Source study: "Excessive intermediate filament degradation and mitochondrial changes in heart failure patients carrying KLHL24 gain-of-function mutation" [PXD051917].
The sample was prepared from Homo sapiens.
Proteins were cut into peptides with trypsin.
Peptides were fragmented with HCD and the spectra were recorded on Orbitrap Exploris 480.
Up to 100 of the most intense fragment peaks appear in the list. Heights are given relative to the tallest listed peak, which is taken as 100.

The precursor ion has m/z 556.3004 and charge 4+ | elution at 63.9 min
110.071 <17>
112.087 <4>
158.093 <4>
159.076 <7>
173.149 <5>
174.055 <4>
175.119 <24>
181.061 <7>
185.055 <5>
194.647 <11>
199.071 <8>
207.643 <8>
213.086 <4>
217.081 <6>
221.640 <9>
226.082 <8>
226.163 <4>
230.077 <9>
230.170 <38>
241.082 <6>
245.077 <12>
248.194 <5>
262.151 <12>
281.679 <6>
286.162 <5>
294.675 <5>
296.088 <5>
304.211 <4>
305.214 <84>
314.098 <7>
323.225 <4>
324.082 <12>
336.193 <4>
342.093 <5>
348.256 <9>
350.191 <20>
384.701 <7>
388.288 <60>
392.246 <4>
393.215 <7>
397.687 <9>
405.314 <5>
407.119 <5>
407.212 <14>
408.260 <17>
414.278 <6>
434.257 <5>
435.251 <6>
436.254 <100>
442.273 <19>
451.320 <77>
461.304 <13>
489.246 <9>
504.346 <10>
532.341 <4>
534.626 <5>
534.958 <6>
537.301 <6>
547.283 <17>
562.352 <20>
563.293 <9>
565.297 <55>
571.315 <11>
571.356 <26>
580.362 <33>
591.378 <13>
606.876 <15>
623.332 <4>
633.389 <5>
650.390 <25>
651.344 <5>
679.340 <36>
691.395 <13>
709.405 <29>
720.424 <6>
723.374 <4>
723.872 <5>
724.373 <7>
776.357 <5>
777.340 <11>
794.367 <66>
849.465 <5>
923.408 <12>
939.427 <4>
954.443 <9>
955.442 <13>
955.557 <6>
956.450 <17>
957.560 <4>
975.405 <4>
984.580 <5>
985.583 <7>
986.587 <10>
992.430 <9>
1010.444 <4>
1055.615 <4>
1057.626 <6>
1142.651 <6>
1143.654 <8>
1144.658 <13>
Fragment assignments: [(451.320, "y1 +K(tmtpro)"), (226.163, "y1^2"), (580.362, "y2 +E"), (709.405, "y3 +E"), (571.356, "y4^2 +K(tmtpro)"), (606.876, "y5^2 +A"), (650.390, "y6^2 +S"), (436.254, "b1 +(tmtpro)-M"), (565.297, "b2 +E"), (679.340, "b3 +N"), (794.367, "b4 +D"), (923.408, "b5 +E"), (1010.444, "b6 +S"), (562.352, "y2-H2O"), (281.679, "y2-H2O^2"), (691.395, "y3-H2O"), (547.283, "b2-H2O"), (776.357, "b4-H2O"), (777.340, "b4-NH3"), (992.430, "b6-H2O"), (408.260, "a1"), (537.301, "a2"), (651.344, "a3"), (159.076, "internal-SA"), (199.071, "internal-ES-H2O"), (217.081, "internal-ES"), (230.077, "internal-ND"), (245.077, "internal-DE"), (504.346, "internal-AK(tmtpro)"), (591.378, "internal-SAK(tmtpro)"), (633.389, "internal-AK(tmtpro)E"), (720.424, "internal-ESAK(tmtpro)"), (305.214, "whole tag")]
Best hit: (tmtpro)-MENDESAK(tmtpro)EEK(tmtpro)
Confidence: near certain
Modifications: a TMTpro tag on the N-terminus, a TMTpro tag on K8 and a TMTpro tag on K11; Calculated mass: 2221.1718 Da; Precursor error: +0.3 ppm; Share of listed intensity explained: 56%; Bond coverage: 10 of 10; Organism: Homo sapiens; Order not shown by the fragments: none